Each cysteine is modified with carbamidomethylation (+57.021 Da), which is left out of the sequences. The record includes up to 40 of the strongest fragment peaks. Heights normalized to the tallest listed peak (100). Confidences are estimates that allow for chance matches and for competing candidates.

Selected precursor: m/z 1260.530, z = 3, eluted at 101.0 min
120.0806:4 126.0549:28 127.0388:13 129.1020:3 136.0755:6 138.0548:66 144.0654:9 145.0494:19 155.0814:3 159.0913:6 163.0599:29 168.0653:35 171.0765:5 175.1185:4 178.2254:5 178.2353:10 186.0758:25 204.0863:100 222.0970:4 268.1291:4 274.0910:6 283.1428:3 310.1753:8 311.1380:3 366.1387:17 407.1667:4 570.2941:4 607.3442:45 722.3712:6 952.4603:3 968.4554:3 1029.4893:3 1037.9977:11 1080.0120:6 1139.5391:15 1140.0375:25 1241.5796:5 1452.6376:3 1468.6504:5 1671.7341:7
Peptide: YFWYHNDTLLDPSLYK, glycosylated (about 1703 Da of glycan, composition uncertain), taking the precursor as the M+2 isotope peak (prob. 90%)
Neutral mass: 3778.568 Da
Fragment annotation: 120.0806 imm. F, 129.1020 y1-H2O, 136.0755 imm. Y, 138.0548 ox HexNAc fragment, 144.0654 ox HexNAc fragment, 159.0913 imm. W, 168.0653 ox HexNAc-2H2O, 186.0758 ox HexNAc-H2O, 204.0863 ox HexNAc, 283.1428 a2, 310.1753 y2, 311.1380 b2, 366.1387 ox HexHexNAc, 607.3442 y5, 722.3712 y6, 1037.9977 Y0^2, 1139.5391 Y1^2, 1140.0375 Y1^2+i, 1468.6504 b11

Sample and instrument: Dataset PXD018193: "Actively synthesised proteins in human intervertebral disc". The specimen is from Homo sapiens. Experimental condition: material: annulus fibrosus; treatment: ex vivo explant culture with heavy arginine and lysine in hypoxia (1% oxygen); time: 7 days; medium: arginine- and lysine-free alpha-MEM with 10% dialysed FBS, Arg6 and Lys4. Cleavage enzyme: trypsin. MS instrument: Orbitrap Fusion Lumos | fragmentation: HCD.